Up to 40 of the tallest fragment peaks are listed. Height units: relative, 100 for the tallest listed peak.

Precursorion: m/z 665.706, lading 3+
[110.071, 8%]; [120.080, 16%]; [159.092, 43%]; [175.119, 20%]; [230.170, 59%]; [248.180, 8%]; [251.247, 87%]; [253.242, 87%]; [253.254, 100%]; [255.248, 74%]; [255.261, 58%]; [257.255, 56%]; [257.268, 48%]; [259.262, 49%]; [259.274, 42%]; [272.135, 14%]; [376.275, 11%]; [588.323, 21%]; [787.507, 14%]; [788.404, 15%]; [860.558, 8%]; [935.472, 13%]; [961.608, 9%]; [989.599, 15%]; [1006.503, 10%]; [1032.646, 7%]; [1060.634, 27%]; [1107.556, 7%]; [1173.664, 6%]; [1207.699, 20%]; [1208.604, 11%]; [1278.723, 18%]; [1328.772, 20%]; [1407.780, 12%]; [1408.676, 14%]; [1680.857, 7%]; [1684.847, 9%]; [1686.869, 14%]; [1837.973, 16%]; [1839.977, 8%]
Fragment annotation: 175.119: y(1) +R, 588.323: y(4) +WIN, 788.404: y(6) +AE, 935.472: y(7) +F, 1006.503: y(8) +A, 1107.556: y(9) +T, 1208.604: y(10) +T, 1408.676: y(12) +AE, 787.507: b(3) +(+229.16)-K(+229.16)AE, 989.599: b(5) +TT, 1060.634: b(6) +A, 1207.699: b(7) +F, 1278.723: b(8) +A, 1407.780: b(9) +E, 272.135: y(2)-17, 961.608: a(5), 1032.646: a(6), 120.080: imm F, 159.092: imm W, 230.170: cleaved tag
Possible peptides: {"(+229.16)-K(+229.16)AETTAFAEWINR": "99%"}
Calculated mass: 1994.0991 Da; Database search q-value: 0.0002; Protein: Plastin-3 (MGAL_10B016256, A0A8B6C763); Taxon: Mytilus galloprovincialis; Measured neutral mass: 1994.096 Da; Residues the ladder does not order: A2-E3, W10-N12

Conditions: Species sampled: Mytilus galloprovincialis. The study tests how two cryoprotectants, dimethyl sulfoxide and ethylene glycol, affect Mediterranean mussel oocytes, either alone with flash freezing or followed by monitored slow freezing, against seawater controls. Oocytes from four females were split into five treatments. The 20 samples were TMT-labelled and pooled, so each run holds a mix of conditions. Sample details: material: oocytes; multiplexed conditions: seawater control, DMSO 1.5 M, ethylene glycol 1.5 M, each cryoprotectant with flash freezing or monitored slow freezing; fraction: 7. Protease used: trypsin. Tandem mass spectra were obtained on LTQ Orbitrap Elite.